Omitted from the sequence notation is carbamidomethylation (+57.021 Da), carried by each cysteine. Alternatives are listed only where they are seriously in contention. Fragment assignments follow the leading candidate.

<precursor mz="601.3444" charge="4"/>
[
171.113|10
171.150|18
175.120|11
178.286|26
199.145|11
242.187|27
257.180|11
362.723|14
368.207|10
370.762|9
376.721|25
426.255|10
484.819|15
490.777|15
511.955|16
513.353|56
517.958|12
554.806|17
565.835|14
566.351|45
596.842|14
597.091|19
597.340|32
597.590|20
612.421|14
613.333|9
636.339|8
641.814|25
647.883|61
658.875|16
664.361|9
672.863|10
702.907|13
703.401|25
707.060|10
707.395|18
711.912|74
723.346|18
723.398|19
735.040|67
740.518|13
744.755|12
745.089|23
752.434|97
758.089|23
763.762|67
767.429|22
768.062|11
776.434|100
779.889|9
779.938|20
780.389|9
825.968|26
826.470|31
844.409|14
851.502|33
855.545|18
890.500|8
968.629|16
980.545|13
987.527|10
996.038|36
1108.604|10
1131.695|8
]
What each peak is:
- y1, 175.120
- y4, 513.353
- y4++, 257.180
- y5, 612.421
- y6, 740.518
- y6++, 370.762
- y7, 855.545
- y8, 968.629
- y8++, 484.819
- y9, 1131.695
- y9++, 566.351
- y10++, 647.883
- y11++, 711.912
- y12++, 776.434
- y12+++, 517.958
- y13++, 825.968
- y16++, 996.038
- y16+++, 664.361
- y17+++, 707.060
- y18+++, 744.755
- y19+++, 763.762
- b2, 171.113
- b7, 752.434
- b7++, 376.721
- b8, 851.502
- b8++, 426.255
- b9, 980.545
- b9++, 490.777
- b10, 1108.604
- b10++, 554.806
- b11++, 636.339
- y11-H2O++, 702.907
- y11-NH3++, 703.401
- y12-H2O++, 767.429
- y16-NH3++, 987.527
- b7-NH3++, 368.207
- p-H2O++++, 596.842
- p-NH3++++, 597.091
- IK internal, 242.187
- p-NH3++++ M+1, 597.340
- p-NH3++++ M+2, 597.590
- y17+++ M+1, 707.395
- y18+++ M+1, 745.089
- y13++ M+1, 826.470
Best match: LGIKPDQVEQYYIDKVPLKR
Probability correct: 0.99
Modifications: none
Molecular formula: C111H180N28O31
Monoisotopic mass: 2401.3369 Da
Precursor error: +4.8 ppm
From protein: Sorbitol-6-phosphate 2-dehydrogenase (srlD, P05707)
Location: 204-223

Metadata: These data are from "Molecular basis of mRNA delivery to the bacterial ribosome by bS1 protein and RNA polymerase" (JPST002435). This sample is of Escherichia coli origin. Recorded for this sample: fraction: peptide SEC fraction 8. enzyme=trypsin. Fragmentation by HCD; spectra measured on Orbitrap Fusion Lumos.